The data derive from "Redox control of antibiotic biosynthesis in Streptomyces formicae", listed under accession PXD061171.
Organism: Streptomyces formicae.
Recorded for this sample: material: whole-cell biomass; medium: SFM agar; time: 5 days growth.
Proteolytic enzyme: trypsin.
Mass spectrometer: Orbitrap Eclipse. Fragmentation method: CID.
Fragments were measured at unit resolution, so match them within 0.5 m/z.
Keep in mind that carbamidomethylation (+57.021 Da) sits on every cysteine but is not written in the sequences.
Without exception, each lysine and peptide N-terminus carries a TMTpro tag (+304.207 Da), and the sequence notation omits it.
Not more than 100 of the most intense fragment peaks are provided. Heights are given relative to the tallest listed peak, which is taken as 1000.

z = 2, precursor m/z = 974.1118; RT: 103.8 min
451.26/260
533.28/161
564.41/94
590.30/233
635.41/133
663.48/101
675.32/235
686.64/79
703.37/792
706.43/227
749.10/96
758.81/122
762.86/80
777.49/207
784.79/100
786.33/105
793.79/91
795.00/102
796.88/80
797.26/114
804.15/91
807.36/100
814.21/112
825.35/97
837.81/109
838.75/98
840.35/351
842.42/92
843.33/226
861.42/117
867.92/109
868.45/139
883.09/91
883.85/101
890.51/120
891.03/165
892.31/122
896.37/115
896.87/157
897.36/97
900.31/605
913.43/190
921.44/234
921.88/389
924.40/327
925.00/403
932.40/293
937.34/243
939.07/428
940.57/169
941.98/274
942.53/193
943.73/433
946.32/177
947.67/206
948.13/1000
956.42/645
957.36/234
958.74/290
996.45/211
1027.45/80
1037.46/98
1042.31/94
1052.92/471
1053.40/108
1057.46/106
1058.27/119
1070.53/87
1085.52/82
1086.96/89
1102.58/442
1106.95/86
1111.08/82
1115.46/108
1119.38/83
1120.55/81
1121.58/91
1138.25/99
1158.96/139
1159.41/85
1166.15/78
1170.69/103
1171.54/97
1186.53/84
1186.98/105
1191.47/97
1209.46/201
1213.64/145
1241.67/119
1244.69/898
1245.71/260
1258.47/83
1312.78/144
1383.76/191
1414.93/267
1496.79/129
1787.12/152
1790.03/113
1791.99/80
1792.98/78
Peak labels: y1 +K (451.26), y2 +L (564.41), y3 +A (635.41), y4 +A (706.43), y5 +A (777.49), y6 +L (890.51), y10 (1244.69), y12 +GI (1414.93), b2 +LD (533.28), b3 +G (590.30), b4 +I (703.37), b9 (1170.69), b10 +A (1241.67), b11 +A (1312.78), b12 +A (1383.76), b13 +L (1496.79), b7-18 (940.57), a4 (675.32), y10 13C (1245.71)
Likeliest peptide: LDGIPASVLAAALK (almost certain)
Chemical formula: C77[13C]14H157N17[15N]4O24
Share of listed intensity explained: 25%
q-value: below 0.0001
From protein: Polyribonucleotide nucleotidyltransferase (pnp, A0ABY3WHJ1)
Protein's organism: Streptomyces formicae